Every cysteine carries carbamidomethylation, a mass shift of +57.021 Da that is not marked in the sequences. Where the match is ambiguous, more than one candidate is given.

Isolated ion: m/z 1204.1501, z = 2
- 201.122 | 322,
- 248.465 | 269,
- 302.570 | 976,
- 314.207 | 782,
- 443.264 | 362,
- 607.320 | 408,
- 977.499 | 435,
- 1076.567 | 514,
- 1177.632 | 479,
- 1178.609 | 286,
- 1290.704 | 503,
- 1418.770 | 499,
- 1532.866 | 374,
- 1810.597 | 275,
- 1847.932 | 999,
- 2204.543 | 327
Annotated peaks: 607.320 y5 | 977.499 y8 | 1076.567 y9 | 1177.632 y10 | 1290.704 y11 | 1418.770 y12 | 1847.932 y17 | 201.122 b2 | 314.207 b3 | 443.264 b4-H2O
Best match: TVLFVGDGSLQLTVQELSTMIR
Match probability: 0.90
Molecular formula: C106H179N27O34S | Calculated monoisotopic mass: 2406.2828 Da | Precursor error: +1.2 ppm | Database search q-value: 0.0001 | Source protein: Pyruvate decarboxylase (ASPBRDRAFT_116396, A0A1L9UWP5) | Order taken from the database: T1-V2, F4-V5, G6-L10, Q15-L17, S18-R22

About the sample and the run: Sample: Aspergillus brasiliensis CBS 101740. Sample details: strain: CBS 101740; material: conidia; treatment: pulsed light; dose: 1.24 J/cm2. Protease for the digest: trypsin. Data were collected on Q Exactive HF.